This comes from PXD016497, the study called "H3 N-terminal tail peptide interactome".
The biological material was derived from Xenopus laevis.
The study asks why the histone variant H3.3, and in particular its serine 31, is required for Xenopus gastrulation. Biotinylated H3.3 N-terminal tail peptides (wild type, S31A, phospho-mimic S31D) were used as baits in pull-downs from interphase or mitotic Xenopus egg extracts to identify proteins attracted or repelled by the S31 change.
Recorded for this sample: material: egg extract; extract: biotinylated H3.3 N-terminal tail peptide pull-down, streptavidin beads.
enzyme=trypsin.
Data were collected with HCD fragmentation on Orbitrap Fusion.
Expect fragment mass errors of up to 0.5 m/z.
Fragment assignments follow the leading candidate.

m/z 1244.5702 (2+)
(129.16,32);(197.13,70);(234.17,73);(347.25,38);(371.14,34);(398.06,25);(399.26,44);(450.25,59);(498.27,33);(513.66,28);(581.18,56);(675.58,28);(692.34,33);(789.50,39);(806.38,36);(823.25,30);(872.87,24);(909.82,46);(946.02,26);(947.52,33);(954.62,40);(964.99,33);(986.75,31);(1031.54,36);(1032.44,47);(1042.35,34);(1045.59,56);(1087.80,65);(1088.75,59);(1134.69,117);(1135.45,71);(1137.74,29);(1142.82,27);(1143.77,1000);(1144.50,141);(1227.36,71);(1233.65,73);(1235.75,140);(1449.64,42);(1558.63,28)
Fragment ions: 129.16 [y1-H2O]; 234.17 [y2]; 347.25 [y3]; 371.14 [a4]; 399.26 [b4]; 450.25 [y4]; 498.27 [b5]; 581.18 [y5]; 692.34 [y6-NH3]; 806.38 [y7-NH3]; 1045.59 [y18²⁺]; 1134.69 [b10 or y20-H2O²⁺]; 1143.77 [y20²⁺]; 1233.65 [b11]; 1235.75 [prec-H2O²⁺]; 1449.64 [b13]
Best match: SDPVVSYRETVSEESNQMCLSK
Certainty: very high
Competing matches: none
Formula: C102H166N28O40S2; Calculated mass: 2487.1258 Da; Precursor error: +0.0 ppm; Intensity explained: 64%; Bonds covered: 9 of 21; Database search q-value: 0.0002; Order taken from the database: S1-D2, P3-V4, S6-V11, S12-E13, E14-Q17, S21-K22